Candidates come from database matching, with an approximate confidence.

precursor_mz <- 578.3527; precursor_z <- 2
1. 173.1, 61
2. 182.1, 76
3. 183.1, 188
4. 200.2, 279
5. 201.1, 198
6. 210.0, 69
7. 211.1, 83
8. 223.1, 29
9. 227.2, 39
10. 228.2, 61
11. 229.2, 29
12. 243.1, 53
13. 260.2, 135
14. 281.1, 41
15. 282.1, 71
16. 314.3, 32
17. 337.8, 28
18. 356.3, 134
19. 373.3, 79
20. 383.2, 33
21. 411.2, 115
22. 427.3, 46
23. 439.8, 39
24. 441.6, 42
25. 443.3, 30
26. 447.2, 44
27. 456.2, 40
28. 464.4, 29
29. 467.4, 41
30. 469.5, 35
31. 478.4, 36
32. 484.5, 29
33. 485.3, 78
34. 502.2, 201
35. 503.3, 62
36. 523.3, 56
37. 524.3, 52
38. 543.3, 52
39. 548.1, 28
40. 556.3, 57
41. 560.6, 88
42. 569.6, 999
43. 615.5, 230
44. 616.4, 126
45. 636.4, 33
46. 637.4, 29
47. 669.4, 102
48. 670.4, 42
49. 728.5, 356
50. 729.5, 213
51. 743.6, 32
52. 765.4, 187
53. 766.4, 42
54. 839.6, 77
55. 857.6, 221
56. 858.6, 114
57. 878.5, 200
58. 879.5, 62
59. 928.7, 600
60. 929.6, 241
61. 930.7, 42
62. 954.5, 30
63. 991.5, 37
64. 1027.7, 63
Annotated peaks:
  260.2 y2 +IK
  373.3 y3 +L
  502.2 y4 +E
  615.5 y5 +I
  728.5 y6 +L
  857.6 y7 +E
  928.7 y8 +A
  1027.7 y9 +V
  228.2 b2 +QV
  243.1 y2-NH3
  356.3 y3-NH3
  484.5 y4-H2O
  485.3 y4-NH3
  839.6 y7-H2O
  211.1 b2-NH3
  411.2 b4-NH3
  523.3 b5-H2O
  636.4 b6-H2O
  765.4 b7-H2O
  878.5 b8-H2O
  200.2 a2
  569.6 p-H2O^2
  503.3 y4 isotope
  729.5 y6 isotope
  858.6 y7 isotope
  929.6 y8 isotope
Rank 1: QVAELIELIK
Assignment confidence: 0.99
Other possibilities: none found
Modifications: none
Error: -0.2 ppm
Observed mass: 1154.691 Da

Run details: Recorded for this sample: organism: enrichment culture (Acetobacterium wieringae and Comamonas sp.); material: cells; medium: H2/bicarbonate minimal medium; treatment: no isoprene; time: 10 days. Proteolytic enzyme: trypsin. MS/MS on Orbitrap Fusion Lumos, fragmentation by HCD. Fragments were measured at unit resolution, so match them within 0.5 m/z.